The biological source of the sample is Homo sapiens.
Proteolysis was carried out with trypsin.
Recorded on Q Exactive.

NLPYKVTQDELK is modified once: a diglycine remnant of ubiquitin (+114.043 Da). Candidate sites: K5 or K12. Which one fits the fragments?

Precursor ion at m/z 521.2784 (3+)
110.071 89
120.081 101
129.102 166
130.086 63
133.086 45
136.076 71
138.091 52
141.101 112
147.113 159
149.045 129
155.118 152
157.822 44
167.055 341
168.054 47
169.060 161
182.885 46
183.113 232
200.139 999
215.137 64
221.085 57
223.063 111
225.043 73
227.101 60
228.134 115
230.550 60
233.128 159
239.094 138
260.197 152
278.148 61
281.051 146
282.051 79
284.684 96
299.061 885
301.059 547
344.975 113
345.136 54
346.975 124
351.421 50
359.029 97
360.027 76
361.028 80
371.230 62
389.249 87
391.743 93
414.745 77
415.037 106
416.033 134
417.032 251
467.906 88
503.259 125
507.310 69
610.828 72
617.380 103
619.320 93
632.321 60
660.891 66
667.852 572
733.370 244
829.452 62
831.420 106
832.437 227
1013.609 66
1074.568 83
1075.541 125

The peptide is NLPYK(+114.04)VTQDELK, with the modification on K5. Ion evidence (y1 at 147.113, y6 at 733.370 and y7 at 832.437) fits K5, not K12.

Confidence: 99%
Matched peaks: 200.139: a2; 667.852: y10++; 733.370: y6; 832.437: y7; 129.102: y1-H2O; 147.113: y1; 260.197: y2; 503.259: internal-PYK(+114.04); 228.134: b2; 619.320: y9++; 1074.568: y8; 136.076: imm. Y; 130.086: y1-NH3; 371.230: y3-H2O; 829.452: b6; 632.321: y5